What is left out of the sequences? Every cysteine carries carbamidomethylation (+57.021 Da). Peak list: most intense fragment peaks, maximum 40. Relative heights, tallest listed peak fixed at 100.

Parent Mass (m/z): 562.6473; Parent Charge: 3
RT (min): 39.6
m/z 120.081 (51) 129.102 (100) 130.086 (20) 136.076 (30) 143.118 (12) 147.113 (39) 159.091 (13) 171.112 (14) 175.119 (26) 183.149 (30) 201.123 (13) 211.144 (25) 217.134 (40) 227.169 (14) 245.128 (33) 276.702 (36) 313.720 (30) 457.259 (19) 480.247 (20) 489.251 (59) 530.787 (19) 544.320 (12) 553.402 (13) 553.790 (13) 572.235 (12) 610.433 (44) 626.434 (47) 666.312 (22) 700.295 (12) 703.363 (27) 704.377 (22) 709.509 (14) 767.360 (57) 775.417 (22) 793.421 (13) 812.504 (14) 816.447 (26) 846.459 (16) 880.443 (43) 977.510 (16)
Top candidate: VAMKDDITGEPLIKR
ID confidence: 0.90
Molecular formula: C73H128N20O23S | Theoretical neutral mass: 1684.9182 Da | Bonds covered: 4 of 14 | Protein: Adenylate kinase (100123971, A0A7M7GCY1) | Location: 165-179 | Taxon: Nasonia vitripennis
Matched peaks:
143.12  a2
171.11  b2
175.12  y1
313.72  y5++
626.43  y5
812.50  y7

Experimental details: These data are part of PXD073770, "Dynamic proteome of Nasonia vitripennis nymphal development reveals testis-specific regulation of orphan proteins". The sample was obtained from Nasonia vitripennis. Proteins were proteolysed with trypsin. Spectra were acquired on Q Exactive HF.